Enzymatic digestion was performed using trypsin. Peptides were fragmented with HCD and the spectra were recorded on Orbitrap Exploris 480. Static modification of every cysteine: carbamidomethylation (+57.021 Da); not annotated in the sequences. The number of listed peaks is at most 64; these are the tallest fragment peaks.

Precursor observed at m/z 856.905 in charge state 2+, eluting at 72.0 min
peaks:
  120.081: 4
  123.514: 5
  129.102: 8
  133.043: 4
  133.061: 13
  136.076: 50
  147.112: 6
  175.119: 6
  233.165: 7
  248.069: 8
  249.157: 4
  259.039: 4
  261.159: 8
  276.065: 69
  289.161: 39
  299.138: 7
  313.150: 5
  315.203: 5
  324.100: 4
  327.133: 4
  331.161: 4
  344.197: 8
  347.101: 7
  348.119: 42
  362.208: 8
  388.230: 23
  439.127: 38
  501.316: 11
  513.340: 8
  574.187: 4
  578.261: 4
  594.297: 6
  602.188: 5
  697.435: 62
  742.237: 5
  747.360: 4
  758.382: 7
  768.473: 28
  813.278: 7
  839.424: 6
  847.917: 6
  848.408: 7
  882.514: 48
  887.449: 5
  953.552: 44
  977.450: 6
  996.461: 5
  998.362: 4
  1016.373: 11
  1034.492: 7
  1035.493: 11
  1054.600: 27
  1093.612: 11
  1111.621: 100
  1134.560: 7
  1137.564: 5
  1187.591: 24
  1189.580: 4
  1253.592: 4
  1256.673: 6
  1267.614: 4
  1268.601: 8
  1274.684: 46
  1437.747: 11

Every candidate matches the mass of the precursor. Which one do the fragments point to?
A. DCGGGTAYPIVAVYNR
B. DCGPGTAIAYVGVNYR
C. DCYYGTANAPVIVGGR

Option C: DCYYGTANAPVIVGGR. b and y ions that find a matching peak: 4 for A, 3 for B and 16 for C.

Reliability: 99%
Explained peaks: y1 at 175.119, y3 at 289.161, y4 at 388.230, y5 at 501.316, y7 at 697.435, y8 at 768.473, y9 at 882.514, y10 at 953.552, y11 at 1054.600, y12 at 1111.621, y13 at 1274.684, y14 at 1437.747, b2 at 276.065, b3 at 439.127, b4 at 602.188, b9 at 1016.373, y12-H2O at 1093.612, y13-H2O at 1256.673, b9-H2O at 998.362, a2 at 248.069, int YY-CO at 299.138, int CY at 324.100, int YY at 327.133, imm(C(cam)) at 133.043, imm(Y) at 136.076